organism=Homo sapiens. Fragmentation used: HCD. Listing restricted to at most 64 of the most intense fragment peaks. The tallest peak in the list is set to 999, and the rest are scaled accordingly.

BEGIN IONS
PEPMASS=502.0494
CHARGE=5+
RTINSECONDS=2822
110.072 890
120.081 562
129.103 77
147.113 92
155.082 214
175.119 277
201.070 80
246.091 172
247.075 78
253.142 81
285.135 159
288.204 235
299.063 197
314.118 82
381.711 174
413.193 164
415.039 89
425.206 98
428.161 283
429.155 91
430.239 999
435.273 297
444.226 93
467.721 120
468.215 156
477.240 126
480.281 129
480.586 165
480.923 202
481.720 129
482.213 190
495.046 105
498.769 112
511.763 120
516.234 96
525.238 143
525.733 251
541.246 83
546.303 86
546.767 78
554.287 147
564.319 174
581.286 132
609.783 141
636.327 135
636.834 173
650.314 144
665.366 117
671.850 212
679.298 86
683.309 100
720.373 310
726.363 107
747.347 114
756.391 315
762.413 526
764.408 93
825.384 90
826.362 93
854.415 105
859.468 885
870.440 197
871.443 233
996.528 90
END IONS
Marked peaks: 175.12 y1+, 288.20 y2+, 435.27 y3+, 564.32 y4+, 665.37 y5+, 762.41 y6+, 381.71 y6++, 859.47 y7+, 430.24 y7++, 996.53 y8+, 498.77 y8++, 636.33 y10++, 671.85 y11++, 720.37 y12++, 480.59 y12+++, 546.30 y4-H2O+, 554.29 y9-NH3++, 314.12 b3-NH3+, 428.16 b4-H2O+, 541.25 b5-H2O+, 826.36 b7-NH3+, 413.19 b7-H2O++, 481.72 b8-H2O++, 482.21 b8-NH3++, 525.24 b9-H2O++, 525.73 b9-NH3++, 683.31 b12-NH3++, 247.08 internal MD, 285.14 internal HF, 425.21 internal PPTE, 444.23 internal PAFQ, 581.29 internal PAFQH, 110.07 immonium H, 120.08 immonium F, 480.92 y12+++ M+1, 636.83 y10++ M+1
Putative peptide: QAMDIHFHSPAFQHPPTEFIR - very strong, 99%
Formula: C115H164N32O30S; Monoisotopic mass: 2505.2012 Da; Backbone bonds with an ion: 11 of 20; From protein: Clusterin (CLU, P10909); Protein positions: 256-276; Protein's organism: Homo sapiens; Neutral mass: 2505.211 Da; Residues whose order the peaks leave open: Q1-S9, F12-Q13